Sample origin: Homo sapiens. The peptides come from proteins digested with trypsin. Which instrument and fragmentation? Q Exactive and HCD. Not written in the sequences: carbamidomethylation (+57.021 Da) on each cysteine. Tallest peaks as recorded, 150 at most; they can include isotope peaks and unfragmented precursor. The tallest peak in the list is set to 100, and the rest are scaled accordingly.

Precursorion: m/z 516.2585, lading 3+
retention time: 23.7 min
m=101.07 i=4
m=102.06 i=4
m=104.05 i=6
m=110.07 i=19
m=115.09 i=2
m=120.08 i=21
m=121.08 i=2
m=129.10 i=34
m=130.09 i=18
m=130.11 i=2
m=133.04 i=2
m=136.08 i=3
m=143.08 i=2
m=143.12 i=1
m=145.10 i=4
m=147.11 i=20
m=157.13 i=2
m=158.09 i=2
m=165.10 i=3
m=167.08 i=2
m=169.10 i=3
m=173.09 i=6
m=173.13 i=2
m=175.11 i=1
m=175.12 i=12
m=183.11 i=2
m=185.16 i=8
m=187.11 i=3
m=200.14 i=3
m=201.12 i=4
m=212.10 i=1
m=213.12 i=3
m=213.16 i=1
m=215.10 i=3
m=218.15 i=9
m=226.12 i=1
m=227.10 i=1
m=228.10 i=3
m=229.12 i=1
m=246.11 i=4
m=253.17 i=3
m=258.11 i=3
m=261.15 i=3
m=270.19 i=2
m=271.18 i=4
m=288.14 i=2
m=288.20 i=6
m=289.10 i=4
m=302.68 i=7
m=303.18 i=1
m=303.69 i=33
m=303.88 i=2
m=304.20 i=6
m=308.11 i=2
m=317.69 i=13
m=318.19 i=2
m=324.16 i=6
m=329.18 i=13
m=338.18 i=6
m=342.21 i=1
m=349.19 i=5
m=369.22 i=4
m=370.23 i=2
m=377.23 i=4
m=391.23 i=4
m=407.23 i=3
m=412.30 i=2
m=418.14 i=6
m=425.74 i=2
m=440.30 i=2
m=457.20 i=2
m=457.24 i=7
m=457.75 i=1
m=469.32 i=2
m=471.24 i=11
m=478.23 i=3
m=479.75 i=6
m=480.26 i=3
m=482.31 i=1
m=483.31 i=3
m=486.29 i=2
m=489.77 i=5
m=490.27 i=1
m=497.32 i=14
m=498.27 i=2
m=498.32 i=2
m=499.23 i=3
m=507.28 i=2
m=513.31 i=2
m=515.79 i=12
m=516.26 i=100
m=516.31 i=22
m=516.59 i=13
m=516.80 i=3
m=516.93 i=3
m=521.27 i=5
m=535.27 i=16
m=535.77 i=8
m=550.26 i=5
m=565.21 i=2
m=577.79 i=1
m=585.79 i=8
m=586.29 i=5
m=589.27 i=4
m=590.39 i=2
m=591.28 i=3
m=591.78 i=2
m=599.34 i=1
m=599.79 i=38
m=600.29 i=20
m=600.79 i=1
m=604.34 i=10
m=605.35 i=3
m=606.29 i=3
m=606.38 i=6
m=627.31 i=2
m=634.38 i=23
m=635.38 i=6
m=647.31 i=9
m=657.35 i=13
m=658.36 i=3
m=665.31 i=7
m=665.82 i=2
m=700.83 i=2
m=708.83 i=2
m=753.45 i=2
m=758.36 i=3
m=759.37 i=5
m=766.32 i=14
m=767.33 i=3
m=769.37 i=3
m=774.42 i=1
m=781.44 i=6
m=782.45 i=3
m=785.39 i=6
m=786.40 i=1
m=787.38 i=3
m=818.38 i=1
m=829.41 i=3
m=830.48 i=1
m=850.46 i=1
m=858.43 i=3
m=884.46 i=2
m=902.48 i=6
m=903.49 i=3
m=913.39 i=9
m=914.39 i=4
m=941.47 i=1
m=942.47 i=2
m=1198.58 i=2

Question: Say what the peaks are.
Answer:
147.11: y1 +K
218.15: y2 +A
349.19: y3 +M
478.23: y4 +E
606.29: y5 +Q
766.32: y6 +C
913.39: y7 +F
270.19: b2 +IR
440.30: b4 +GI
497.32: b5 +G
634.38: b6 +H
317.69: b6^2+
781.44: b7 +F
391.23: b7^2+
941.47: b8 +C
471.24: b8^2+
535.27: b9^2+ +Q
1198.58: b10 +E
599.79: b10^2+
665.31: b11^2+ +M
700.83: b12^2+ +A
129.10: y1-H2O
130.09: y1-NH3
200.14: y2-H2O
201.12: y2-NH3
589.27: y5-NH3
708.83: y12-NH3^2+
253.17: b2-NH3
591.28: b10-NH3^2+
412.30: a4
469.32: a5
606.38: a6
753.45: a7
516.26: prec^3+
258.11: internal QE
289.10: internal CQ
308.11: internal FC
418.14: internal CQE
565.21: internal FCQE
101.07: imm(Q)
102.06: imm(E)
104.05: imm(M)
110.07: imm(H)
120.08: imm(F)
133.04: imm(C(cam))
121.08: imm(F) isotope
130.11: y1-H2O isotope
318.19: b6^2+ isotope
498.32: b5 isotope
516.59: prec^3+ isotope
516.93: prec^3+ 2nd isotope
535.77: b9^2+ isotope
591.78: b10-NH3^2+ isotope
600.29: b10^2+ isotope
600.79: b10^2+ 2nd isotope
635.38: b6 isotope
665.82: b11^2+ isotope
767.33: y6 isotope
782.45: b7 isotope
914.39: y7 isotope

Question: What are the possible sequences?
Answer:
- IRGIGHFCQEMAK	secure, 99%